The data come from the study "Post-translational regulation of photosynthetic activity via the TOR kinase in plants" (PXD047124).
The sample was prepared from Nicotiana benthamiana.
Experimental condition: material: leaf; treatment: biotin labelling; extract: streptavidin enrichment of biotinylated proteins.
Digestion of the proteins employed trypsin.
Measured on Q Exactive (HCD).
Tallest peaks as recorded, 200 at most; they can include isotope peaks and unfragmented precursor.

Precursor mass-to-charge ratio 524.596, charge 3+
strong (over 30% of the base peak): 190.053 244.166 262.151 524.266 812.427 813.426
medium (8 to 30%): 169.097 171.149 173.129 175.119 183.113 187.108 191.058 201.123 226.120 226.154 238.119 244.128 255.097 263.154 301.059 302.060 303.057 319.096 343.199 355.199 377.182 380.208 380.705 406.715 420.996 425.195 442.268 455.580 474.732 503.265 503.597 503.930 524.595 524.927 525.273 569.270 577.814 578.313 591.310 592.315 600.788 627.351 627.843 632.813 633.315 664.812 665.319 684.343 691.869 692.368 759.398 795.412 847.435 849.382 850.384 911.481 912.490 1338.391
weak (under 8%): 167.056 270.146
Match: (ac)-M(ox)EVDKVPARDEPK
Confidence in the match: 99%
Runners-up: n/a
PTMs: acetylation on the N-terminus and oxidation on M1
Elemental formula: C66H110N18O24S
Intensity explained: 52%
Cleavages seen: 6 of 12
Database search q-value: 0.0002
Residues whose order the peaks leave open: D4-V6, P7-D10, P12-K13
Peak annotations: [(244.166, "y2"), (187.108, "y3(2+)"), (812.427, "y7"), (406.715, "y7(2+)"), (577.814, "y10(2+)"), (627.351, "y11(2+)"), (691.869, "y12(2+)"), (190.053, "b1"), (319.096, "b2"), (664.812, "b11(2+)"), (226.154, "y2-18"), (355.199, "y3-18"), (255.097, "b2-64"), (503.265, "prec-64(3+)"), (524.595, "prec(3+)"), (169.097, "PA internal"), (244.128, "DK internal"), (343.199, "VDK internal"), (442.268, "VDKV internal"), (569.270, "PARDE internal"), (191.058, "b1 iso1"), (503.597, "prec-64(3+) iso1"), (503.930, "prec-64(3+) iso2"), (578.313, "y10(2+) iso1"), (665.319, "b11(2+) iso1"), (692.368, "y12(2+) iso1"), (813.426, "y7 iso1")]